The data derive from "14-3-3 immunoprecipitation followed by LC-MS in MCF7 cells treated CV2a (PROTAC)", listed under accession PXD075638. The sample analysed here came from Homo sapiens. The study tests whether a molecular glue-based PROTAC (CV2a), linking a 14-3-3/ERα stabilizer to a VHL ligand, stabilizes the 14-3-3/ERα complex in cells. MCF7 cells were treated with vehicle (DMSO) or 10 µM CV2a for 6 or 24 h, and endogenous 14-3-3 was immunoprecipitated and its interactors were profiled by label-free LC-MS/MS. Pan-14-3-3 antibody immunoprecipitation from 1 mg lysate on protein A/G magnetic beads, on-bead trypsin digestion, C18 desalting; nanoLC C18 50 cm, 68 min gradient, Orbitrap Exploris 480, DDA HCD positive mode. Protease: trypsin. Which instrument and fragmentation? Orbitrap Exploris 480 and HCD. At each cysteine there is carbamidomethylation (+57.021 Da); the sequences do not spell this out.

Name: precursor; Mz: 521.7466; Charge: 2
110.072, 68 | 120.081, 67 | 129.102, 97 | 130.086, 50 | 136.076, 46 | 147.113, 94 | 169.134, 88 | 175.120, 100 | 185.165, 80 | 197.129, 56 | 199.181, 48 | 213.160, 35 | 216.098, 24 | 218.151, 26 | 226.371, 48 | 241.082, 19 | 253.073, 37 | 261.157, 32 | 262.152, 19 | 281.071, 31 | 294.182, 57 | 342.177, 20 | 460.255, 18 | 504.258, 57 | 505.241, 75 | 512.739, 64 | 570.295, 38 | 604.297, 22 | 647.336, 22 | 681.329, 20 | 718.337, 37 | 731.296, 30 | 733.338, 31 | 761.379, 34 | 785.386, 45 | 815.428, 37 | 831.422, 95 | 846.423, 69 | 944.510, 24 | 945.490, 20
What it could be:
  QESQFEFK	99%
Modifications: none
Theoretical neutral mass: 1041.4767 Da
Matched intensity: 31%
Bond coverage: 4 of 7
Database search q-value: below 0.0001
Protein's organism: Homo sapiens
Stretches of unproven order: Q1-E2, S3-Q4, F5-E6
Interpreted peaks:
110.072, 68 n/a | 120.081, 67 imm F | 129.102, 97 y1-H2O | 130.086, 50 y1-NH3 | 136.076, 46 n/a | 147.113, 94 y1 | 169.134, 88 n/a | 175.120, 100 n/a | 185.165, 80 n/a | 197.129, 56 n/a | 199.181, 48 n/a | 213.160, 35 n/a | 216.098, 24 n/a | 218.151, 26 n/a | 226.371, 48 n/a | 241.082, 19 b2-NH3 | 253.073, 37 n/a | 261.157, 32 n/a | 262.152, 19 n/a | 281.071, 31 n/a | 294.182, 57 y2 | 342.177, 20 n/a | 460.255, 18 n/a | 504.258, 57 n/a | 505.241, 75 n/a | 512.739, 64 precursor-H2O 2+ | 570.295, 38 y4 | 604.297, 22 n/a | 647.336, 22 n/a | 681.329, 20 y5-NH3 | 718.337, 37 n/a | 731.296, 30 b6-H2O | 733.338, 31 n/a | 761.379, 34 n/a | 785.386, 45 y6 | 815.428, 37 n/a | 831.422, 95 n/a | 846.423, 69 n/a | 944.510, 24 n/a | 945.490, 20 n/a